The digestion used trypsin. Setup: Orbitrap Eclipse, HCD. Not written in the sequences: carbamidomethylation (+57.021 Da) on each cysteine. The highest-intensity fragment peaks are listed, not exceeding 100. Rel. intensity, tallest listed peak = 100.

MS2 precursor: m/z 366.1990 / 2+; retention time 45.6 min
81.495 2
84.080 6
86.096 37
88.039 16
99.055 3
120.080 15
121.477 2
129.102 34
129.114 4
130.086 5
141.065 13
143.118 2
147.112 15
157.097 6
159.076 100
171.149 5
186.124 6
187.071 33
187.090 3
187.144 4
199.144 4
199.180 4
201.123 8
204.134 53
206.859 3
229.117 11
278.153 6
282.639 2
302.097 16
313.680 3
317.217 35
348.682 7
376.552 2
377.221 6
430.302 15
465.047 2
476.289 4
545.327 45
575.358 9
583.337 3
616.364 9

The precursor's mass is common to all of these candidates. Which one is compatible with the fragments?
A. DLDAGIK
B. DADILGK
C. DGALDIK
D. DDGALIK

B

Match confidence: 98%
Peak labels:
84.080: immonium K-NH3
86.096: immonium L/I
88.039: a1
129.102: y1-H2O
130.086: y1-NH3
147.112: y1
159.076: a2
186.124: y2-H2O
187.071: b2
201.123: int(DI-CO)
204.134: y2
229.117: int(DI)
302.097: b3
317.217: y3
430.302: y4
545.327: y5
616.364: y6